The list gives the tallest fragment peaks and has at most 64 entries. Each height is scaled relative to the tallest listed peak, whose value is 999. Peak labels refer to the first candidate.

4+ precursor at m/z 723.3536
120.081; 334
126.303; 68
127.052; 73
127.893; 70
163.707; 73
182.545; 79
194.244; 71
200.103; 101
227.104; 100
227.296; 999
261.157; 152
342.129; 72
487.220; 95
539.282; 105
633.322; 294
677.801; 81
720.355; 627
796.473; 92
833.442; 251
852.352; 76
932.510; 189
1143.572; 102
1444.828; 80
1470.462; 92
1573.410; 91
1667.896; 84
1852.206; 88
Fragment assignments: 120.08 [imm F], 200.10 [internal AQ], 227.10 [internal PE], 261.16 [y2], 342.13 [internal DPE], 487.22 [b5], 539.28 [internal PELAQ], 633.32 [y6], 720.36 [y7], 833.44 [y8], 932.51 [y9]
Ranking:
1. GDSNLMGQLFQNDPELAQVISGSDLNK 0.60

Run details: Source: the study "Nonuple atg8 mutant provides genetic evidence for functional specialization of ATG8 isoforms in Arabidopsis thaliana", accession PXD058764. Organism of origin: Arabidopsis thaliana. Conditions of this sample: strain: Col-0; material: seedlings, 7-day-old; extract: streptavidin pull-down of biotinylated proteins, on-bead trypsin digest. Protease for the digest: trypsin. The measurements used Orbitrap Exploris 480 as the mass spectrometer and HCD for fragmentation.